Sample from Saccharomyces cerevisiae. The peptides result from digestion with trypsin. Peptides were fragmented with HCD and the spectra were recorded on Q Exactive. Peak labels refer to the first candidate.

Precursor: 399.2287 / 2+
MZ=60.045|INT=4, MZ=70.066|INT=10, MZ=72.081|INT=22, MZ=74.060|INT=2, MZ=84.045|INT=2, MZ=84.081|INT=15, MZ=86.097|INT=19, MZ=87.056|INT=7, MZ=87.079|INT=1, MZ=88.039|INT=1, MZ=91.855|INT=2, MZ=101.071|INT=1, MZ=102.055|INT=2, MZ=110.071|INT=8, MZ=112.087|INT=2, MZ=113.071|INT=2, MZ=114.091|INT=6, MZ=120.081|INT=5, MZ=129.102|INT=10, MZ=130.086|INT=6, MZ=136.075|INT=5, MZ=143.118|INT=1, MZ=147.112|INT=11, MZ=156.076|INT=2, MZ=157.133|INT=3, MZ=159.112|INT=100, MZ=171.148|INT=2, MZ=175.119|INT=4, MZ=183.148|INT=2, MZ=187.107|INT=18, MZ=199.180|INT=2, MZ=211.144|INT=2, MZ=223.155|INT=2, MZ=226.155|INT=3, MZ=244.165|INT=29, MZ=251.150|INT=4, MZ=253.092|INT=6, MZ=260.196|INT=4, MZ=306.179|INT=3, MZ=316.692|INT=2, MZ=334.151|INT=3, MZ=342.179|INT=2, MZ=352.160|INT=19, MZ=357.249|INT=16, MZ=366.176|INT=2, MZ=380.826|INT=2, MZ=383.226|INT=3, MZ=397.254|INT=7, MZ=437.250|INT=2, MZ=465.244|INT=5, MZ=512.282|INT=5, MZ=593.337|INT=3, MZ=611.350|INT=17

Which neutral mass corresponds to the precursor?
M = (m/z − 1.00728) × 2 = 796.443 Da.

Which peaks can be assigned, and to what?
147.112 y1, 260.196 y2, 397.254 y3, 512.282 y4, 611.350 y5, 306.179 y5^2+, 187.107 b2, 129.102 y1-18, 130.086 y1-17, 593.337 y5-18, 60.045 a1, 159.112 a2, 223.155 int. HI-28, 251.150 int. HI, 253.092 int. DH, 352.160 int. VDH, 366.176 int. DHI, 465.244 int. VDHI, 72.081 imm(V), 84.081 imm(K-17), 86.097 imm(L/I), 88.039 imm(D), 110.071 imm(H)

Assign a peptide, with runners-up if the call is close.
SVVDHIK (near certain)

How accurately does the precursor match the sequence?
Against the calculated m/z of 399.2294, the error is -1.8 ppm.

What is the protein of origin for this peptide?
Family of serine hydrolases 1 (FSH1, P38777), residues 92 to 98.

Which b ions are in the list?
b2.

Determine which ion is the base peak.
The ion a2 accounts for m/z 159.112: the first 2 residues (SV), charge 1+, minus CO.